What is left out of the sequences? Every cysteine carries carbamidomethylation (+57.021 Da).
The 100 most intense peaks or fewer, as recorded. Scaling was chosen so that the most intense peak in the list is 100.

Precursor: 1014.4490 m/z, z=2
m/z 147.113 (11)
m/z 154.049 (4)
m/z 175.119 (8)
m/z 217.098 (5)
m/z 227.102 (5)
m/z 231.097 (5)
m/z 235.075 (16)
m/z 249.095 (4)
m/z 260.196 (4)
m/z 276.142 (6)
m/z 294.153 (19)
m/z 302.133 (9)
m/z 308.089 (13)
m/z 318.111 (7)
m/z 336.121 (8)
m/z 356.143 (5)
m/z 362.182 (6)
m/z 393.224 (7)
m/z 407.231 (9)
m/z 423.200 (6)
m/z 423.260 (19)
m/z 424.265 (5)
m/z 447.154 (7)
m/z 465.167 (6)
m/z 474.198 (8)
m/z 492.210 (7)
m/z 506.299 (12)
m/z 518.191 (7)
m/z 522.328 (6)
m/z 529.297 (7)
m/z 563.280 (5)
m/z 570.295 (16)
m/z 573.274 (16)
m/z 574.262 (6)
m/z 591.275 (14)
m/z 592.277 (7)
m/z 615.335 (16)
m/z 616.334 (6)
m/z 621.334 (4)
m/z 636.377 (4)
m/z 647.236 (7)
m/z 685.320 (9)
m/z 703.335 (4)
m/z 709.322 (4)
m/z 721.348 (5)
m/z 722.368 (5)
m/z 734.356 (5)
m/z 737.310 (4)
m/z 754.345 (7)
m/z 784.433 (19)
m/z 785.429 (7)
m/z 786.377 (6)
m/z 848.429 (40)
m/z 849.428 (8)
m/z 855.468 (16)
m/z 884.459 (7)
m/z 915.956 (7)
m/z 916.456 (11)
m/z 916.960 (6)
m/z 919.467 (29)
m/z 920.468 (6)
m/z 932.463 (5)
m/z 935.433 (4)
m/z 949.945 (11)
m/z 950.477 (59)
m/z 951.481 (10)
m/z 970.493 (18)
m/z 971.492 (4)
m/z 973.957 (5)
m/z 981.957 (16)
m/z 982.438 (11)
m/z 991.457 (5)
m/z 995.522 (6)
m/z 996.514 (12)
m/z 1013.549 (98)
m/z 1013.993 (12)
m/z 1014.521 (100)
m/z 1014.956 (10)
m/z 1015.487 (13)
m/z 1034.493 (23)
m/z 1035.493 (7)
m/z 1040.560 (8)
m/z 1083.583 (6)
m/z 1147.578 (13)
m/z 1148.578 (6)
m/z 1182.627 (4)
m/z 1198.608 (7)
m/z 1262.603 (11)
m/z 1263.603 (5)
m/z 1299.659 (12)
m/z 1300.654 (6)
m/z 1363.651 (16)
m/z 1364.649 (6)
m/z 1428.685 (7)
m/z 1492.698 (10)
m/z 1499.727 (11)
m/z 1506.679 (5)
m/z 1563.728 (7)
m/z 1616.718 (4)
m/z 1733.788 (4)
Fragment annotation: y1 +R 175.119, y3 +M(+15.99)T 423.200, y7 848.429, y8 +A 919.467, y9 +D 1034.493, y10 +I 1147.578, y11 +D 1262.603, y12 +T 1363.651, y13 +E 1492.698, y14 +A 1563.728, b2 +SM(+15.99) 235.075, b3 +T 336.121, b4 +E 465.167, y6-NH3 734.356, y7-CH4SO 784.433, y8-CH4SO 855.468, y9-CH4SO 970.493, y10-CH4SO 1083.583, y11-CH4SO 1198.608, y12-CH4SO 1299.659, y14-CH4SO 1499.727, b3-H2O 318.111, b4-H2O 447.154, b5-H2O 518.191, b6-H2O 647.236, TEA internal 302.133, PTNLM(+15.99) internal 573.274, y7-CH4SO 13C 785.429, y7 13C 849.428, y8 13C 920.468, y9-CH4SO 13C 971.492, y9 13C 1035.493, y10 13C 1148.578, y11 13C 1263.603, y12-CH4SO 13C 1300.654, y12 13C 1364.649
Proposed peptides: {"SM(+15.99)TEAETDIDAPTNLM(+15.99)TR": "very high"}
Molecular formula: C80H134N22O35S2
Calculated mass: 2026.8823 Da
Bonds covered: 12 of 17
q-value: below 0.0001
Protein: Tenascin N (tnn, F1QSR3)
Protein's organism: Danio rerio
Measured neutral mass: 2026.883 Da

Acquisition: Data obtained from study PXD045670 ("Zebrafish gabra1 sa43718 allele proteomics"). The sample analysed here came from Danio rerio. Sample conditions: material: whole brain homogenate. Proteolysis was carried out with trypsin. The mass spectrometer used for acquisition was Q Exactive.